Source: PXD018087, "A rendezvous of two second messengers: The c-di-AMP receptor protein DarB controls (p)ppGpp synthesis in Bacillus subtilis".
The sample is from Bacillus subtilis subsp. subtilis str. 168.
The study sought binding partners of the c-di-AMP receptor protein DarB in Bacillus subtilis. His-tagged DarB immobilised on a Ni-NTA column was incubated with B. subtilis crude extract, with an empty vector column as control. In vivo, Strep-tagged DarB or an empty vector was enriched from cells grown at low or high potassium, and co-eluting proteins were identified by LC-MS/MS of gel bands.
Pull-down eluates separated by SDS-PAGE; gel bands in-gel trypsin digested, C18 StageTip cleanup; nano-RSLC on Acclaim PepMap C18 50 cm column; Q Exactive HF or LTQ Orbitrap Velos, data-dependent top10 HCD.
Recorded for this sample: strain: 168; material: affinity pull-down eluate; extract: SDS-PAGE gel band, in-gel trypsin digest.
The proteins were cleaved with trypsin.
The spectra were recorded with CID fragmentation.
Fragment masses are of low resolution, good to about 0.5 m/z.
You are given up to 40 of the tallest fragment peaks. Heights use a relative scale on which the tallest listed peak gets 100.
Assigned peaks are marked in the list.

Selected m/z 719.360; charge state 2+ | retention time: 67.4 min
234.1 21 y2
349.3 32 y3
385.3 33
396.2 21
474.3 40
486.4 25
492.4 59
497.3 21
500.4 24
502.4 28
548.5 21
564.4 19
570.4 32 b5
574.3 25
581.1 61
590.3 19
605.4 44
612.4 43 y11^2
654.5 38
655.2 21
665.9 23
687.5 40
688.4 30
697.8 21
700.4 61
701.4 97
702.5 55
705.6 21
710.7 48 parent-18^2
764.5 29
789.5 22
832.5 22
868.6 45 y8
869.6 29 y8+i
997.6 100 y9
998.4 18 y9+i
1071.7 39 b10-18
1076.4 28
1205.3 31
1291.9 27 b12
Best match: VDLLEGTM[+15.9949]TIDSK (near certain, 99%)
Molecular formula: C60H104N14O24S | Calculated monoisotopic mass: 1436.7069 Da | Backbone bonds with an ion: 6 of 12 | Protein match: Signal transduction histidine-protein kinase/phosphatase DegS (degS, P13799) | Location: 358-370 | Protein's organism: Bacillus subtilis | Neutral mass: 1436.705 Da